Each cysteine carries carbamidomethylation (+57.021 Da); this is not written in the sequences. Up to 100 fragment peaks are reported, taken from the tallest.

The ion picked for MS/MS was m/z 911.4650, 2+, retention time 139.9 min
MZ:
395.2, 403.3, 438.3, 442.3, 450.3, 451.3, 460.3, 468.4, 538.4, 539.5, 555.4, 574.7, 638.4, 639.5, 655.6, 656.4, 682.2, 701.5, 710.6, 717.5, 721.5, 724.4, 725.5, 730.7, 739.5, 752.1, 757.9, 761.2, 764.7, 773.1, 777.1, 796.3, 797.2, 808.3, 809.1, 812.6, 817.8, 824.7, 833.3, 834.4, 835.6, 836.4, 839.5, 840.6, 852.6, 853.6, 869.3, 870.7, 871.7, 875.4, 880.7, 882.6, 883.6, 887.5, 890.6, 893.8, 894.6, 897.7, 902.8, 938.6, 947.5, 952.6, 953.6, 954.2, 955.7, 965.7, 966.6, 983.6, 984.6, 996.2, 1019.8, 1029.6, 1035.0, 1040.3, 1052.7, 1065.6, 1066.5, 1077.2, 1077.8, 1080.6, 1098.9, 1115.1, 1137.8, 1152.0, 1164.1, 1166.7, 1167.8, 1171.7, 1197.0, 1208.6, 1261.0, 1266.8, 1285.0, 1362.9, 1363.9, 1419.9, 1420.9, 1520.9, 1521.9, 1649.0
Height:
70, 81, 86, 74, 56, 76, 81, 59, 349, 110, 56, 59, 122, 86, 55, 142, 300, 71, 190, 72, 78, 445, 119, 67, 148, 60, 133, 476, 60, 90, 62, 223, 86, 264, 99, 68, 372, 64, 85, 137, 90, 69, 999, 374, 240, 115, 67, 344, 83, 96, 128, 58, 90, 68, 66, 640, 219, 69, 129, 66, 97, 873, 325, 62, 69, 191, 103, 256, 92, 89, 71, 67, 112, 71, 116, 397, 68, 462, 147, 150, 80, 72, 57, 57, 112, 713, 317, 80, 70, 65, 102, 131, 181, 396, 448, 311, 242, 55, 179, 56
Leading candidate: GMLTGPVTILN(deam)WSFER (prob. 0.99)
PTMs: deamidation on N11; Calculated monoisotopic mass: 1820.9131 Da; Error: +1.3 ppm; Intensity explained: 60%; Bond coverage: 11 of 15; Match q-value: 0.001; Protein's organism: Staphylococcus aureus; Precursor neutral mass: 1820.915 Da
Fragment assignments: b4 403.3, b5-H2O 442.3, y3 451.3, b5 460.3, y4 538.4, b7-H2O 638.4, b7 656.4, y11++ 682.2, y12++ 710.6, y5 724.4, y5 isotope 725.5, b8-H2O 739.5, y13++ 761.2, y14++ 817.8, y6 839.5, y6 isotope 840.6, b9-H2O 852.6, b9-H2O isotope 853.6, b9 870.7, b9 isotope 871.7, parent-H2O++ 902.8, y7 952.6, y7 isotope 953.6, a10 955.7, b10-H2O 965.7, b10-H2O isotope 966.6, b10 983.6, b10 isotope 984.6, y8 1065.6, y8 isotope 1066.5, b11-H2O 1080.6, b11 1098.9, y9 1166.7, y9 isotope 1167.8, b12-H2O 1266.8, b12 1285.0, y11 1362.9, y12 1419.9, y12 isotope 1420.9, y13 1520.9

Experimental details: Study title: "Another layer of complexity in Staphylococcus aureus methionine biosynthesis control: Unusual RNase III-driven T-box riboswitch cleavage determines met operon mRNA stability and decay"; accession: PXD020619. The sample was obtained from Staphylococcus aureus subsp. aureus str. Newman. The protease here was trypsin. The fragmentation method was CID. The fragment scans are low resolution (about ±0.5 m/z).